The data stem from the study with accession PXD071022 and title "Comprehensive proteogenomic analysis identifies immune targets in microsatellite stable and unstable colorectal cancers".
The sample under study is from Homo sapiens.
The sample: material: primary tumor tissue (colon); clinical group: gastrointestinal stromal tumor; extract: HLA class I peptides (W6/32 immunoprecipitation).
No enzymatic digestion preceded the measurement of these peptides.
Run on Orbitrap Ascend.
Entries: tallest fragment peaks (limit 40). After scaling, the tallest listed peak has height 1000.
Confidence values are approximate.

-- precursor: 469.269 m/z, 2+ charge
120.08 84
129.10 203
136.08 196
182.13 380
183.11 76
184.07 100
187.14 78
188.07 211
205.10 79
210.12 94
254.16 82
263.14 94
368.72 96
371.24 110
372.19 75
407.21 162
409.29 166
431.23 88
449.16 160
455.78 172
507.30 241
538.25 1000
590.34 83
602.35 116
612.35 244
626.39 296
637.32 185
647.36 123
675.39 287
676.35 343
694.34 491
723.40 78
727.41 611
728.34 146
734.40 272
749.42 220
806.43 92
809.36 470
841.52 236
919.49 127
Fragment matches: y2+ +ML 263.14, y4+ +PA 431.23, b5+ 507.30, b7+ +PA 675.39, b8+ +M 806.43, b2-H2O+ 182.13, b2-NH3+ 183.11
Putative peptide: KALGHPAML [strong]
PTMs: none | Molecular formula: C42H72N12O10S | Monoisotopic mass: 936.5215 Da | Bond coverage: 3 of 8 | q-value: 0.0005 | Protein: Ubiquitin carboxyl-terminal hydrolase 9X (USP9X, Q93008) | Neutral mass: 936.523 Da
Looks chimeric with: GADGVMRTM (2+), giving y3+ 407.21, y4+ 538.25, y5+ 637.32, y6+ 694.34, y7+ 809.36